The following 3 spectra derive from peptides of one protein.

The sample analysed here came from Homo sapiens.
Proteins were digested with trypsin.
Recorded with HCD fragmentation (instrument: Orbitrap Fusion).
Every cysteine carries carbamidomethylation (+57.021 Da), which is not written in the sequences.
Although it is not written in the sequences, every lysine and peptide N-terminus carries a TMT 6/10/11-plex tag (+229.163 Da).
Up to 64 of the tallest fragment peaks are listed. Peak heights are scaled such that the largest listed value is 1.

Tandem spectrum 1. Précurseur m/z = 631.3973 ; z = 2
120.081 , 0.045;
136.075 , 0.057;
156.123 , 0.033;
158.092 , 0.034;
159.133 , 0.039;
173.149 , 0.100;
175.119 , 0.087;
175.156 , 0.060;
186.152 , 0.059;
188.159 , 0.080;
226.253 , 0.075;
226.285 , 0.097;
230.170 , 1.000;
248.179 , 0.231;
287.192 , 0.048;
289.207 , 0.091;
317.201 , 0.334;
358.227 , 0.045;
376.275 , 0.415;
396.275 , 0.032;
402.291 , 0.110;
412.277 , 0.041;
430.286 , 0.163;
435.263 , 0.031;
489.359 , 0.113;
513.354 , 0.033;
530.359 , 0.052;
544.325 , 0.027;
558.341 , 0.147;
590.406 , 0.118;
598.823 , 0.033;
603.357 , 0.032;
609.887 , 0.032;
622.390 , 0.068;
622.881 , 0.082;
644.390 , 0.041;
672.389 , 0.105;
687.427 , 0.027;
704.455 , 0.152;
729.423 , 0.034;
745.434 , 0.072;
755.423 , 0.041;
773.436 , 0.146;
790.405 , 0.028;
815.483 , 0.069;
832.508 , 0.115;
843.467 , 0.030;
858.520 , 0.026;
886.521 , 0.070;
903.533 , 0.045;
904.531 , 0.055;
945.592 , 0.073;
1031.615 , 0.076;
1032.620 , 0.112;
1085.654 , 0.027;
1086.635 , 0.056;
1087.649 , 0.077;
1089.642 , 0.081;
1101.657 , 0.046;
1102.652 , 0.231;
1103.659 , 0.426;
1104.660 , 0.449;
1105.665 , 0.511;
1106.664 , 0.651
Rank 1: SIQNTLK (confidence 99%)
Peak annotations: cleaved tag at 230.170; a1 at 289.207; b1 at 317.201; y1 at 376.275; a2 at 402.291; b2-18 at 412.277; b2 at 430.286; y2 at 489.359; b3 at 558.341; y3 at 590.406; precursor-18(2+) at 622.390; precursor-17(2+) at 622.881; a4 at 644.390; b4 at 672.389; y4-17 at 687.427; y4 at 704.455; b5-18 at 755.423; b5 at 773.436; y5-17 at 815.483; y5 at 832.508; a6 at 858.520; b6 at 886.521; y6 at 945.592

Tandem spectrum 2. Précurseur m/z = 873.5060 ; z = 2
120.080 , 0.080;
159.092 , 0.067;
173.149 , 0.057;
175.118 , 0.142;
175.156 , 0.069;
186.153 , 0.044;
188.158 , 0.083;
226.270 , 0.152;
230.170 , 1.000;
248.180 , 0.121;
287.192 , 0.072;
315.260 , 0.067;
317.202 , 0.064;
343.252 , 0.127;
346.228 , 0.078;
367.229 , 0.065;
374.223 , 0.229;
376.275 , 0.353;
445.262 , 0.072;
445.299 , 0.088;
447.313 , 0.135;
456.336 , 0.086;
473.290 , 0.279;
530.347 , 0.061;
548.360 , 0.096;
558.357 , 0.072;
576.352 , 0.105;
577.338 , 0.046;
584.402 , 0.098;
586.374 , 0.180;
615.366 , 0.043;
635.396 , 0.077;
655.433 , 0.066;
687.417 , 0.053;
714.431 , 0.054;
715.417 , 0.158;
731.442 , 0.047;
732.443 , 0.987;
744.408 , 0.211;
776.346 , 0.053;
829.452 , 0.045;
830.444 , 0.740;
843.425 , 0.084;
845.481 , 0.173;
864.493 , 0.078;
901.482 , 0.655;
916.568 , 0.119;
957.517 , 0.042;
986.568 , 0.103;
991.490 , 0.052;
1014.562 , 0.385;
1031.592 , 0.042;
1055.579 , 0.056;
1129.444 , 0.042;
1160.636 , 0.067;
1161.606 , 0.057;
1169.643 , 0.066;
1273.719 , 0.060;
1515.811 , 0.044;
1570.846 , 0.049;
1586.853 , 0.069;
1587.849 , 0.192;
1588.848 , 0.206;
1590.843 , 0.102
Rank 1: GSVLEDAIPSTAK (confidence 99%)
Peak annotations: cleaved tag at 230.170; b1 at 287.192; a2 at 346.228; b2 at 374.223; y1 at 376.275; a3 at 445.299; y2 at 447.313; b3 at 473.290; y3-18 at 530.347; y3 at 548.360; b4 at 586.374; y4 at 635.396; y5-18 at 714.431; b5 at 715.417; y5 at 732.443; b6 at 830.444; precursor-18(2+) at 864.493; b7 at 901.482; y7 at 916.568; a8 at 986.568; b8 at 1014.562; y8 at 1031.592; y9 at 1160.636; y10 at 1273.719

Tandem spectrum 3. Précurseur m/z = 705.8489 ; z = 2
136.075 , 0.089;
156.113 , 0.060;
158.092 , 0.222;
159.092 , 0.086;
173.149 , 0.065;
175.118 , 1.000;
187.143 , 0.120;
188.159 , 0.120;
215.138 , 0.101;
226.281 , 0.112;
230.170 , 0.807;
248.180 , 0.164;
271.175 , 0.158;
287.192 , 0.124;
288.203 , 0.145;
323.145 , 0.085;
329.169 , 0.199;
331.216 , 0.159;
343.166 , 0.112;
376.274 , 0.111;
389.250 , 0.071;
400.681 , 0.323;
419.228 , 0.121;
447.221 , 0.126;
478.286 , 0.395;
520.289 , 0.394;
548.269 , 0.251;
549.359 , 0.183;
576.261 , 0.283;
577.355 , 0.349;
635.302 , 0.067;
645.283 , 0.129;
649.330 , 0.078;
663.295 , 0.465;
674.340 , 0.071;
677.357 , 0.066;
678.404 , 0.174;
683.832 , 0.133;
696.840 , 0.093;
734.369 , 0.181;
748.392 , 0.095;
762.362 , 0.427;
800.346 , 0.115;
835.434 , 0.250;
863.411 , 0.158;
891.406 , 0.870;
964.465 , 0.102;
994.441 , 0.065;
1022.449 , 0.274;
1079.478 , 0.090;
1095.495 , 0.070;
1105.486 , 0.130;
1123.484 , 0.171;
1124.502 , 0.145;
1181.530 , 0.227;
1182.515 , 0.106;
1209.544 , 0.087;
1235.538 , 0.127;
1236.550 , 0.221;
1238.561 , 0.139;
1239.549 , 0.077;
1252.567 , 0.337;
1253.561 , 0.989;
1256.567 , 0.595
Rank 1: GCESVEMTLR (confidence 99%)
Peak annotations: y1-17 at 158.092; y1 at 175.118; int TL-28 at 187.143; int TL at 215.138; cleaved tag at 230.170; y2-17 at 271.175; b1 at 287.192; y2 at 288.203; y3 at 389.250; a2 at 419.228; b2 at 447.221; y4 at 520.289; a3 at 548.269; b3 at 576.261; a4 at 635.302; b4-18 at 645.283; y5 at 649.330; b4 at 663.295; precursor-18(2+) at 696.840; a5 at 734.369; y6 at 748.392; b5 at 762.362; y7 at 835.434; a6 at 863.411; b6 at 891.406; y8 at 964.465; b7 at 1022.449; a8 at 1095.495; b8-18 at 1105.486; b8 at 1123.484; y9 at 1124.502

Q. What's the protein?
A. Signal-induced proliferation-associated 1-like protein 1 (SIPA1L1, O43166).